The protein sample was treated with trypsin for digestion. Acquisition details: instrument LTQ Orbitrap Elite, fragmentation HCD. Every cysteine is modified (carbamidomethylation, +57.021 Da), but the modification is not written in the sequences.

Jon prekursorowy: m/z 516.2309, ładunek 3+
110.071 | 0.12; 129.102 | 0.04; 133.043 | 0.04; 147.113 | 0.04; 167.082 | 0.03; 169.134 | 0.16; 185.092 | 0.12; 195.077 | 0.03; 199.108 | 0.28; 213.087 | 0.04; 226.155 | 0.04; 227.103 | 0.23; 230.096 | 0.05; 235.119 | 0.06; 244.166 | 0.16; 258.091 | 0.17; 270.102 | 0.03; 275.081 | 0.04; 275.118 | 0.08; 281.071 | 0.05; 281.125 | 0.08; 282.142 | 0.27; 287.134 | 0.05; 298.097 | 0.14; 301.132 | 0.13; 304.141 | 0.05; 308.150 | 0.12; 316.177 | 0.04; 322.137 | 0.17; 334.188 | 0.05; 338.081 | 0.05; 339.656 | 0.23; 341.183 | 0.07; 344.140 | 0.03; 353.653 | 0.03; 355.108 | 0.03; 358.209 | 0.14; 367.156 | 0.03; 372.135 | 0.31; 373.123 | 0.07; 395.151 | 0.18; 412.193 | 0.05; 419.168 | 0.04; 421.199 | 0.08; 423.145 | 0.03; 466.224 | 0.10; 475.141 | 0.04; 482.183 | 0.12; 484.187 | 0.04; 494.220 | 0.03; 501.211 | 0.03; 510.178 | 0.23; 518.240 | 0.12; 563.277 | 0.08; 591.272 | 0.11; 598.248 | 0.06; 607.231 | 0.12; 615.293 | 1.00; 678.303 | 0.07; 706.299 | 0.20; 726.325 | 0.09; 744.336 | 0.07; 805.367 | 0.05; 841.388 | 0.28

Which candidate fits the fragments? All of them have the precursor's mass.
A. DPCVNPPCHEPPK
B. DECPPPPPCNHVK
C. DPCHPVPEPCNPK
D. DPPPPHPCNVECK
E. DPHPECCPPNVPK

Best fit: C

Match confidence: high, 99%
Interpreted peaks: 110.071: immonium H, 129.102: y1-H2O, 133.043: immonium C(cam), 147.113: y1, 185.092: a2, 195.077: b2-H2O, 199.108: int(PE-CO), 213.087: b2, 226.155: y2-H2O, 227.103: int(PE), 230.096: int(PC-CO), 235.119: int(HP), 244.166: y2, 258.091: int(PC), 270.102: int(CH-CO), 275.081: int(CN), 298.097: int(CH), 308.150: y5(2+), 334.188: int(HPV), 341.183: y3-NH3, 353.653: b6(2+), 355.108: b3-H2O, 358.209: y3, 372.135: int(PCN), 395.151: int(PCH), 412.193: y7-H2O(2+), 421.199: y7(2+), 482.183: a4, 484.187: int(PEPC), 494.220: int(CHPV), 501.211: y4-NH3, 510.178: b4, 518.240: y4, 591.272: int(PCHPV), 607.231: b5, 615.293: y5, 678.303: a6, 706.299: b6, 726.325: y6-H2O, 744.336: y6, 841.388: y7